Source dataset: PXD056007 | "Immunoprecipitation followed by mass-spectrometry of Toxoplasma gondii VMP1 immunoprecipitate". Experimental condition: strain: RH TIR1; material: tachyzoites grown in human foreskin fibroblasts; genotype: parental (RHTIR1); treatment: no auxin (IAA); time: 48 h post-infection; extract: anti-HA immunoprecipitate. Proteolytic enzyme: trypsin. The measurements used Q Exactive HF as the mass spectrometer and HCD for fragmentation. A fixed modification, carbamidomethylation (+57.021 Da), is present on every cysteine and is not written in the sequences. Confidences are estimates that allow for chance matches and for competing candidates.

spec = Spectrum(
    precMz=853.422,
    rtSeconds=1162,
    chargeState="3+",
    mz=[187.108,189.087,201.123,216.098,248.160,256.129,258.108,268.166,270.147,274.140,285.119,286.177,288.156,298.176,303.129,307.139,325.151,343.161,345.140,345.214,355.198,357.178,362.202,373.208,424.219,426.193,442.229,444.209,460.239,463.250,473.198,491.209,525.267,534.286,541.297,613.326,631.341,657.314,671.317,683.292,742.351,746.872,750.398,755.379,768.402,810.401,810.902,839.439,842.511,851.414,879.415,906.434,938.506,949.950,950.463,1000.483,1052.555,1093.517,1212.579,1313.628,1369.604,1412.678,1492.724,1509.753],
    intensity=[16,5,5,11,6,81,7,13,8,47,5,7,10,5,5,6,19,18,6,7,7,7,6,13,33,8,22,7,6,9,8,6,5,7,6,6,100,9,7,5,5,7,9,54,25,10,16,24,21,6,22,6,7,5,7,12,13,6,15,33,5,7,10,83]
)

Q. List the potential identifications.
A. SSVVSVTSSSQPVTCNVAHPATNTK (almost certain, 99%)

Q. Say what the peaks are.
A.
187.108  internal SV
189.087  internal TS
201.123  internal VT
216.098  internal SQ
248.160  y(2)
256.129  b(3)-18
268.166  internal SVV-18
270.147  internal PAT
274.140  b(3)
285.119  internal SSQ-18
286.177  internal SVV
288.156  internal SVT
298.176  internal PVT
303.129  internal SSQ
345.214  a(4)
355.198  b(4)-18
362.202  y(3)
373.208  b(4)
442.229  b(5)-18
460.239  b(5)
463.250  y(4)
534.286  y(5)
541.297  b(6)-18
613.326  y(6)-18
631.341  y(6)
657.314  y(12)^2
671.317  internal PVTCNV
746.872  y(14)-17^2
750.398  y(7)-18
755.379  y(14)^2
768.402  y(7)
810.401  y(15)-18^2
810.902  y(15)-17^2
839.439  y(8)
906.434  y(17)^2
938.506  y(9)
949.950  y(18)^2
1000.483  y(19)^2
1052.555  y(10)
1093.517  y(21)^2
1212.579  y(11)
1313.628  y(12)
1412.678  y(13)
1492.724  y(14)-17
1509.753  y(14)